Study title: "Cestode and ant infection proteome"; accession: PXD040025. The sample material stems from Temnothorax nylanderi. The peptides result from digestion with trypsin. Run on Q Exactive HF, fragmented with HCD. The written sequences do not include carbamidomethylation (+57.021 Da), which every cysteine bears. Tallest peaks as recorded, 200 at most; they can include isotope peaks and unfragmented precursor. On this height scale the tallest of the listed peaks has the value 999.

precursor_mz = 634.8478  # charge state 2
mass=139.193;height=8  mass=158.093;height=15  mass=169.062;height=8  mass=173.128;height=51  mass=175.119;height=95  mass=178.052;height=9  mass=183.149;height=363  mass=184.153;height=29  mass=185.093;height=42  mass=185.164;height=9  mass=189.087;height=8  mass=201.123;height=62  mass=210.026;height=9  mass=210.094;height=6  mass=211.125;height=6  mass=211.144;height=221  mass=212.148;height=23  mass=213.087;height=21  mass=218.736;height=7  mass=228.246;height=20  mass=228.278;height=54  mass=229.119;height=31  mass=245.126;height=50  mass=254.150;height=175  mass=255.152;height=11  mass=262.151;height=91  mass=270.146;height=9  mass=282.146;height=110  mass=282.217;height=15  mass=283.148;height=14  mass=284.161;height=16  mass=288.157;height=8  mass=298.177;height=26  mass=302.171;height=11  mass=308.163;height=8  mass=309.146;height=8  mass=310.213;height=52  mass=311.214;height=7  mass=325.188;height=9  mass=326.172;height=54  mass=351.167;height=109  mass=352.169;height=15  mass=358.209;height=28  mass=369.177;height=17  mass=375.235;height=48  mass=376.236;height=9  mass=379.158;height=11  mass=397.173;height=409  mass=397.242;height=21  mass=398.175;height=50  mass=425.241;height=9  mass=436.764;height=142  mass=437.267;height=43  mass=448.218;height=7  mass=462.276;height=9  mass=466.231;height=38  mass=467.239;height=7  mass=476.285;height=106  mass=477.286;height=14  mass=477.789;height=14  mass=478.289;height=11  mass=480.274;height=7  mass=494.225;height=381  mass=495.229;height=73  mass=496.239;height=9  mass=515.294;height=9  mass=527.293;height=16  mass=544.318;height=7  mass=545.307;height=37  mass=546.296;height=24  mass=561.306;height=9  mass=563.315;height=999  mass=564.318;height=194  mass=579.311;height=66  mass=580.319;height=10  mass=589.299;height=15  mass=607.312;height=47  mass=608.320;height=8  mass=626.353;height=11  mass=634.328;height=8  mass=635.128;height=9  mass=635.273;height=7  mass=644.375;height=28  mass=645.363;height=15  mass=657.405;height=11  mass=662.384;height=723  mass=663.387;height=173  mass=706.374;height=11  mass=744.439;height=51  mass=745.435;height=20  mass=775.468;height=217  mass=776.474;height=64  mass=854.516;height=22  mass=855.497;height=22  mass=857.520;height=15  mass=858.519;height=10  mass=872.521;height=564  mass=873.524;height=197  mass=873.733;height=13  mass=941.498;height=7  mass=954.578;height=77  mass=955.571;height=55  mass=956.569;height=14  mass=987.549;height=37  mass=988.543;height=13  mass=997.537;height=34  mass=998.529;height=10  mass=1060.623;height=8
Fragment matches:
  175.12 y1
  262.15 y2
  375.24 y3
  476.29 y4
  563.32 y5
  662.38 y6
  775.47 y7
  872.52 y8
  436.76 y8^2
  987.55 y9
  169.06 b2
  282.15 b3
  397.17 b4
  494.23 b5
  607.31 b6
  706.37 b7
  158.09 y1-NH3
  245.13 y2-NH3
  358.21 y3-NH3
  545.31 y5-H2O
  644.38 y6-H2O
  645.36 y6-NH3
  854.52 y8-H2O
  855.50 y8-NH3
  379.16 b4-H2O
  589.30 b6-H2O
  254.15 a3
  369.18 a4
  466.23 a5
  579.31 a6
  173.13 int LS-CO
  183.15 int PL-CO
  185.09 int DP-CO
  189.09 int ST
  201.12 int LS
  211.14 int PL
  213.09 int DP
  229.12 int ID
  270.15 int VST-H2O
  284.16 int STL-H2O
  288.16 int VST
  302.17 int STL
  310.21 int PLV
  326.17 int IDP
  397.24 int PLVS
  425.24 int DPLV
  184.15 int PL-CO 13C
  212.15 int PL 13C
  255.15 a3 13C
  283.15 b3 13C
  311.21 int PLV 13C
  376.24 y3 13C
  398.18 b4 13C
  437.27 y8^2 13C
  467.24 a5 13C
  477.29 y4 13C
  495.23 b5 13C
  564.32 y5 13C
  580.32 a6 13C
  608.32 b6 13C
  663.39 y6 13C
  776.47 y7 13C
  873.52 y8 13C
Possible identities: {"(pyro)-QGIDPLVSTLSR": "secure, 99%"}
Modified residues: cyclisation to pyroglutamate on the N-terminus
Monoisotopic mass: 1267.6772 Da
Intensity explained: 89%
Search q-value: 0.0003